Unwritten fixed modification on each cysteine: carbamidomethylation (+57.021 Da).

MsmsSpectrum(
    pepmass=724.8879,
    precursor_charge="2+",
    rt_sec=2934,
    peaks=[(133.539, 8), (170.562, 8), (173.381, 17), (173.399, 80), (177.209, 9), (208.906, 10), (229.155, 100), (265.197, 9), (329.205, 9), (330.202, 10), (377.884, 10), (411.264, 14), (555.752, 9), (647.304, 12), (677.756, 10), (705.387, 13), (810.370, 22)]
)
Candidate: AFEADLYPVLTPL (prob. 90%)
PTMs: none; Chemical formula: C70H105N13O20; Theoretical neutral mass: 1447.7599 Da; Mass error: +0.9 ppm; Bonds covered: 4 of 12; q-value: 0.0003; Observed mass: 1447.761 Da; Termini: one end was not made by the enzyme
Interpreted peaks: 229.16: y2, 330.20: y3, 647.30: b6, 810.37: b7

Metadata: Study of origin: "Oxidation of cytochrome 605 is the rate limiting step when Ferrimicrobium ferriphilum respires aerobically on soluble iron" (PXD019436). Source organism: Ferrimicrobium acidiphilum DSM 19497. The sample: run type: fraction series; strain: DSM 19497; material: cells; fraction: basic reverse phase fraction 11. Digestion of the proteins employed trypsin. Acquired on Orbitrap Fusion with HCD.